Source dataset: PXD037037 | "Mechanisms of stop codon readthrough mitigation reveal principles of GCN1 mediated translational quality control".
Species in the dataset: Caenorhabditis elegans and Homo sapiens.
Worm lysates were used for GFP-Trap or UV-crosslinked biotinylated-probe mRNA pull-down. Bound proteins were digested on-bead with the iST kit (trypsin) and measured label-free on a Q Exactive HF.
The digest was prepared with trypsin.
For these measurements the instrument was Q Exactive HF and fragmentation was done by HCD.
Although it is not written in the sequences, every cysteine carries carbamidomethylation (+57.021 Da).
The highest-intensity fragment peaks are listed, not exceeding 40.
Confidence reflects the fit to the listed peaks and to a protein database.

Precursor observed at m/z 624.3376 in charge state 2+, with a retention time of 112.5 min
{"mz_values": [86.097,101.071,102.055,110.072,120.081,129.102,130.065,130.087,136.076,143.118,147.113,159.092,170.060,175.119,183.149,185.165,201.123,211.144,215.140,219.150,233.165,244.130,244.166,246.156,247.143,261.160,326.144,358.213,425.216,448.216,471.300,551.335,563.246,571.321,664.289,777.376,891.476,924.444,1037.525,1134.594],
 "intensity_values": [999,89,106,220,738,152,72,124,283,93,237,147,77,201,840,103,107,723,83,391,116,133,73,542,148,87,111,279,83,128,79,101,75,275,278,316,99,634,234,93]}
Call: IPIFITDSDAR (99%)
Modifications: none
Monoisotopic mass: 1246.6558 Da
Precursor mass error: +3.9 ppm
Cleavages seen: 9 of 10
Species: Caenorhabditis elegans
Residues whose order the peaks leave open: S8-D9
Ions assigned: 175.119 is y1 | 246.156 is y2 | 448.216 is y4 | 563.246 is y5 | 664.289 is y6 | 777.376 is y7 | 924.444 is y8 | 1037.525 is y9 | 1134.594 is y10 | 211.144 is b2 | 471.300 is b4 | 183.149 is a2 | 215.140 is int IT | 233.165 is int IF-CO | 261.160 is int IF | 358.213 is int PIF | 86.097 is Imm-L/I | 120.081 is Imm-F